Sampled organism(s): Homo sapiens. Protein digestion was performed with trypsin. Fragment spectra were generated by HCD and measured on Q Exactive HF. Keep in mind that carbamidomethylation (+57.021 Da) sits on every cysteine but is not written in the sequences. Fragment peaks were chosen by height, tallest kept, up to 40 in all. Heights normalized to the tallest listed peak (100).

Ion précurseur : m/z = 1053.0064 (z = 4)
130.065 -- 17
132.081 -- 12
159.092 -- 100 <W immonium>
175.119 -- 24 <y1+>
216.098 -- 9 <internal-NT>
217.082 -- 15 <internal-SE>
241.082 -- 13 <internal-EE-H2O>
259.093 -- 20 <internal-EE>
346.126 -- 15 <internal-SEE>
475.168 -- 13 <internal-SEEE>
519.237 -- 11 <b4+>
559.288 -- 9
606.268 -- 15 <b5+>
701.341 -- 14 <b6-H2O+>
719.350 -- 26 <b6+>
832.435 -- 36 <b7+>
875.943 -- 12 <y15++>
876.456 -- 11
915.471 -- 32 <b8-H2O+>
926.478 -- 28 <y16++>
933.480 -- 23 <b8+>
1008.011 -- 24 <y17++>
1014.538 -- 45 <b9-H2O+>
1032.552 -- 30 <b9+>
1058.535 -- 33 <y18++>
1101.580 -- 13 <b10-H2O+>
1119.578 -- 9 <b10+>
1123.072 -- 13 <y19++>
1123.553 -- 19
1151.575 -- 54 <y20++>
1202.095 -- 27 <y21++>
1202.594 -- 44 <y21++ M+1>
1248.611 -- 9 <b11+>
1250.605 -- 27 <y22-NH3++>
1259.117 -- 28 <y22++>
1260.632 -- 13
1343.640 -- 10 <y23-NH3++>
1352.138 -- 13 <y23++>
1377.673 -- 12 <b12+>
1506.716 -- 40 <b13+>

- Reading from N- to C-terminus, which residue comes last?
  R (arginine).

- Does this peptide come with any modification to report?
  No, nothing to report.

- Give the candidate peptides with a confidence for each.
  YFAHSILTVSEEEWNTGETYTCVVAHEALPNRVTER
Chance of being right: 0.99

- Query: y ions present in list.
  y1, y15, y16, y17, y18, y19, y20, y21, y22 and y23.

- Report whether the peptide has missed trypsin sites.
  After R32; 1 in total.